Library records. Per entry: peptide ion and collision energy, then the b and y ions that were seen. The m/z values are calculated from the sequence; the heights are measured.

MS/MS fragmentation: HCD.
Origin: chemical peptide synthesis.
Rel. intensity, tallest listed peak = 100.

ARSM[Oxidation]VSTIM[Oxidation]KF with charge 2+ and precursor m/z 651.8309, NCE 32
166.086 | 5 <y1>
228.146 | 4 <b2>
294.181 | 71 <y2>
315.178 | 2 <b3>
375.184 | 7 <b7^2+>
431.726 | 4 <b8^2+>
441.217 | 31 <y3>
462.213 | 6 <b4>
538.262 | 2 <y9^2+>
554.301 | 4 <y4>
561.281 | 15 <b5>
648.313 | 14 <b6>
655.348 | 4 <y5>
742.380 | 6 <y6>
749.361 | 57 <b7>
862.445 | 100 <b8>
1009.481 | 61 <b9>

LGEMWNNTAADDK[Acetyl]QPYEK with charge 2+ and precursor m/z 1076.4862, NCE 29
147.113 | 2 <y1>
171.113 | 7 <b2>
276.155 | 8 <y2>
300.155 | 26 <b3>
431.196 | 9 <b4>
439.219 | 3 <y3>
536.271 | 100 <y4>
617.275 | 7 <b5>
664.330 | 6 <y5>
731.318 | 3 <b6>
834.436 | 12 <y6>
845.361 | 2 <b7>
949.463 | 10 <y7>
1017.446 | 2 <b9>
1064.490 | 14 <y8>
1135.527 | 24 <y9>
1206.564 | 21 <y10>
1307.611 | 13 <y11>
1421.654 | 11 <y12>
1535.697 | 12 <y13>
1721.777 | 2 <y14>

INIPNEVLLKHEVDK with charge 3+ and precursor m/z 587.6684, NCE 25
147.113 | 1 <y1>
228.134 | 36 <b2>
341.218 | 7 <b3>
627.310 | 2 <y5>
662.367 | 4 <y11^2+>
710.893 | 100 <y12^2+>
767.435 | 31 <y13^2+>
824.457 | 19 <y14^2+>
868.489 | 1 <y7>
981.573 | 1 <y8>

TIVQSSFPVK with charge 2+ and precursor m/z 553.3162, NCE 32
147.113 | 12 <y1>
215.139 | 100 <b2>
246.181 | 3 <y2>
314.207 | 9 <b3>
343.234 | 75 <y3>
396.716 | 4 <y7^2+>
442.266 | 1 <b4>
446.250 | 6 <y8^2+>
490.302 | 11 <y4>
577.334 | 11 <y5>
664.366 | 58 <y6>
792.425 | 39 <y7>
891.493 | 93 <y8>
1004.578 | 1 <y9>

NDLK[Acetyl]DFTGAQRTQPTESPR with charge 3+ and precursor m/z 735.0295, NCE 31
175.119 | 2 <y1>
230.077 | 18 <b2>
343.161 | 14 <b3>
359.204 | 3 <y3>
536.281 | 2 <y9^2+>
600.310 | 6 <y10^2+>
635.829 | 3 <y11^2+>
664.339 | 21 <y12^2+>
686.347 | 10 <y6>
714.863 | 28 <y13^2+>
788.397 | 60 <y14^2+>
845.911 | 100 <y15^2+>
930.964 | 91 <y16^2+>
987.506 | 25 <y17^2+>
1199.613 | 10 <y10>

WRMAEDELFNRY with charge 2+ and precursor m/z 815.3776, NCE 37
182.081 | 6 <y1>
338.182 | 5 <y2>
343.188 | 29 <b2>
452.225 | 8 <y3>
459.692 | 3 <b7^2+>
474.228 | 6 <b3>
545.265 | 5 <b4>
599.294 | 11 <y4>
674.308 | 18 <b5>
712.378 | 29 <y5>
722.338 | 9 <y11^2+>
724.841 | 10 <b11^2+>
789.335 | 100 <b6>
841.420 | 64 <y6>
918.377 | 80 <b7>
956.447 | 23 <y7>
1031.462 | 41 <b8>
1085.490 | 18 <y8>
1156.527 | 34 <y9>
1178.530 | 15 <b9>
1287.567 | 52 <y10>
1292.573 | 12 <b10>

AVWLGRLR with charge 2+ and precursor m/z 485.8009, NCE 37
171.113 | 37 <b2>
175.119 | 97 <y1>
288.203 | 14 <y2>
307.708 | 11 <y5^2+>
357.192 | 21 <b3>
400.748 | 100 <y6^2+>
450.282 | 41 <y7^2+>
501.326 | 39 <y4>
614.410 | 45 <y5>
683.399 | 21 <b6>
796.483 | 4 <b7>
800.489 | 51 <y6>

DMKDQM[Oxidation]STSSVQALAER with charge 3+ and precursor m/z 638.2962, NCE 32
175.119 | 21 <y1>
244.645 | 2 <y4^2+>
247.075 | 8 <b2>
304.162 | 10 <y2>
309.631 | 2 <b5^2+>
344.193 | 3 <y6^2+>
375.199 | 34 <y3>
383.149 | 10 <b6^2+>
393.727 | 2 <y7^2+>
426.665 | 4 <b7^2+>
477.189 | 4 <b8^2+>
488.283 | 42 <y4>
490.197 | 5 <b4>
559.320 | 79 <y5>
564.221 | 2 <b10^2+>
618.255 | 11 <b5>
687.378 | 100 <y6>
713.303 | 3 <b13^2+>
765.291 | 11 <b6>
786.447 | 19 <y7>
833.907 | 3 <y15^2+>
852.323 | 4 <b7>
873.479 | 22 <y8>
953.370 | 4 <b8>
960.511 | 25 <y9>
1040.402 | 3 <b9>
1061.559 | 4 <y10>
1127.434 | 4 <b10>
1148.591 | 3 <y11>
1226.503 | 1 <b11>

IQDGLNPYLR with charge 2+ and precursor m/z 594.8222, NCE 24
175.119 | 3 <y1>
242.150 | 40 <b2>
288.203 | 2 <y2>
357.177 | 9 <b3>
414.198 | 5 <b4>
451.266 | 1 <y3>
527.282 | 3 <b5>
538.280 | 19 <y9^2+>
548.319 | 28 <y4>
641.325 | 6 <b6>
662.362 | 21 <y5>
775.446 | 4 <y6>
832.468 | 18 <y7>
947.495 | 100 <y8>
1014.525 | 1 <b9>
1075.553 | 5 <y9>

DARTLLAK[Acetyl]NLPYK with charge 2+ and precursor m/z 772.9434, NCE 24
147.113 | 6 <y1>
310.176 | 3 <y2>
343.172 | 3 <b3>
407.229 | 51 <y3>
513.291 | 7 <b9^2+>
520.313 | 3 <y4>
569.833 | 11 <b10^2+>
618.359 | 2 <b11^2+>
634.356 | 2 <y5>
670.388 | 7 <b6>
679.911 | 3 <y11^2+>
715.430 | 100 <y12^2+>
741.425 | 3 <b7>
875.499 | 6 <y7>
911.531 | 7 <b8>
988.583 | 3 <y8>
1025.574 | 12 <b9>
1138.658 | 57 <b10>
1202.714 | 3 <y10>
1398.774 | 8 <b12>

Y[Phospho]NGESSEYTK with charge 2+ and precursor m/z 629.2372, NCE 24
147.113 | 14 <y1>
248.160 | 22 <y2>
358.080 | 57 <b2>
411.224 | 20 <y3>
415.101 | 15 <b3>
507.722 | 4 <y9^2+>
540.266 | 9 <y4>
544.144 | 10 <b4>
627.298 | 26 <y5>
631.176 | 2 <b5>
714.330 | 72 <y6>
843.373 | 16 <y7>
847.251 | 1 <b7>
900.395 | 100 <y8>
1010.314 | 3 <b8>
1014.437 | 8 <y9>
1111.362 | 2 <b9>

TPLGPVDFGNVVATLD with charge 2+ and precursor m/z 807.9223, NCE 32
199.108 | 2 <b2>
247.129 | 36 <y2>
312.192 | 4 <b3>
348.177 | 11 <y3>
369.213 | 6 <b4>
419.214 | 6 <y4>
518.282 | 3 <y5>
565.334 | 13 <b6>
680.361 | 12 <b7>
827.430 | 9 <b8>
884.451 | 9 <b9>
998.494 | 85 <b10>
1097.563 | 100 <b11>
1196.631 | 16 <b12>
1267.668 | 7 <b13>
1368.716 | 2 <b14>